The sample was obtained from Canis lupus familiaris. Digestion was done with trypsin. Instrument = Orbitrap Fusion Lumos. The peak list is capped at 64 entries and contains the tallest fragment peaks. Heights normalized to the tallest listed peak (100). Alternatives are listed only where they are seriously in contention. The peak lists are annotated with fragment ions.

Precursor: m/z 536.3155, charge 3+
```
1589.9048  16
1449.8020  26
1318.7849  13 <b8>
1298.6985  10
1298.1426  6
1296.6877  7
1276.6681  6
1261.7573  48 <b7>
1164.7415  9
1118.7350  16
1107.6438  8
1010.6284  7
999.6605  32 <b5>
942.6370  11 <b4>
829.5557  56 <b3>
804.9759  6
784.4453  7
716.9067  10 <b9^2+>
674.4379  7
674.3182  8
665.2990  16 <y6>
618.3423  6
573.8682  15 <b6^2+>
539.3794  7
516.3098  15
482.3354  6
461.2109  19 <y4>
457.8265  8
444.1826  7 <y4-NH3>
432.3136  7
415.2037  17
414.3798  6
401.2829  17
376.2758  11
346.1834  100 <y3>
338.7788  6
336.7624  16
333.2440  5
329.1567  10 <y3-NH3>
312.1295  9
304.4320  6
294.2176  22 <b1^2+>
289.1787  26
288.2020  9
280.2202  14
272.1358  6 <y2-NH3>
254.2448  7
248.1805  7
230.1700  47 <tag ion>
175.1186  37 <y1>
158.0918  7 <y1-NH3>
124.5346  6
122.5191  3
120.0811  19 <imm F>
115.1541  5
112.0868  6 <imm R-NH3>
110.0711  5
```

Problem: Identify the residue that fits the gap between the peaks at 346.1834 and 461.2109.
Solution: That is a gap of 115.0275, so it matches asparagine (N) with deamidation (residue mass 115.0269).

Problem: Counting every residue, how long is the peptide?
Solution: Its length is 10 residues.

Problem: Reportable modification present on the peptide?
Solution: Yes. To be listed: a TMT 6/10/11-plex tag on the N-terminus, a TMT 6/10/11-plex tag on K1 and deamidation on N7.

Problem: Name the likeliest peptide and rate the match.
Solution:
1. (tmt)-K(tmt)LEIGFN(deam)GNR: almost certain, 99%

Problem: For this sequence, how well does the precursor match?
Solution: Calc. m/z 536.3154, error +0.1 ppm.